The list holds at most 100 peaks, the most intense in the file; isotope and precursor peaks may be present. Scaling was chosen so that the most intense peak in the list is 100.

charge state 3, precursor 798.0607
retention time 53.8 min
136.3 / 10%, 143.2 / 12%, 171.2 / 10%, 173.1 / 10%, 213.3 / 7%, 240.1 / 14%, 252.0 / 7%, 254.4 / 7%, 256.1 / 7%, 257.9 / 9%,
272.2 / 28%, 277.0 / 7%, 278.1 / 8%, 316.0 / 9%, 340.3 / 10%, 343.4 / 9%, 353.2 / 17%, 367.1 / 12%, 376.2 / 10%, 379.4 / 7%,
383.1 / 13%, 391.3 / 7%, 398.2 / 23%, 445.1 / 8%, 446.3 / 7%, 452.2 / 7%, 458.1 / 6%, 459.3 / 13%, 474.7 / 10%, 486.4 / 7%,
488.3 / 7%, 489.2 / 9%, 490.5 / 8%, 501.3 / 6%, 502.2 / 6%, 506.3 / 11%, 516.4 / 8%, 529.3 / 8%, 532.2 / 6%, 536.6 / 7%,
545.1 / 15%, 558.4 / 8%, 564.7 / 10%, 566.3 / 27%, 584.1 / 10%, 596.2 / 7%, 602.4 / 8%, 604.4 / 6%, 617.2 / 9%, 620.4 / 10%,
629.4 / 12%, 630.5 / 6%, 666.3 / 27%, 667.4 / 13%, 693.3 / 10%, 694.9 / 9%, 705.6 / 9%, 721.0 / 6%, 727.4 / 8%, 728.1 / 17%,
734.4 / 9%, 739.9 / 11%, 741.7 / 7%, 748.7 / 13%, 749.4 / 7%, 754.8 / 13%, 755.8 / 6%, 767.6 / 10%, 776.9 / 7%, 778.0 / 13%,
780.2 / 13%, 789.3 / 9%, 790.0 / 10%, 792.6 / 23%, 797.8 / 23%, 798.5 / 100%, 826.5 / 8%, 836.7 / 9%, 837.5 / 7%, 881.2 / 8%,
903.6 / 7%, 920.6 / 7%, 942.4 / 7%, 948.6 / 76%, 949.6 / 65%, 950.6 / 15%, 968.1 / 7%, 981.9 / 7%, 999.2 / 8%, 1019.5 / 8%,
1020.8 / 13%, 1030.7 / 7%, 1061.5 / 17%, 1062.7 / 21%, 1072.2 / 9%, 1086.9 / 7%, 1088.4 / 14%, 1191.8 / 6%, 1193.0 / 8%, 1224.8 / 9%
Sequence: [Carbamidomethyl]-GHTNSYGEQGIELLAVHAGEPR [medium, 70%]
Precursor neutral mass: 2391.160 Da
Annotated peaks:
252.0: b2
272.2: y2
353.2: b3
383.1: y3-H2O or y7^2
398.2: y11^3
452.2: b8^2
516.4: b9^2
529.3: y5
596.2: y11^2
666.3: y6
667.4: y6 M+1
949.6: y9
950.6: y9 M+1
968.1: b18^2
1062.7: y10
1088.4: b10

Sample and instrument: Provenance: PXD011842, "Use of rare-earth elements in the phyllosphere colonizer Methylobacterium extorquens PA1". The sample comes from Methylorubrum extorquens PA1. Conditions of this sample: strain: PA1; material: bacterial cells. The proteins were cleaved with trypsin. Mass spectrometer: Orbitrap Fusion. Fragmentation method: HCD. The fragment scans are low resolution (about ±0.5 m/z).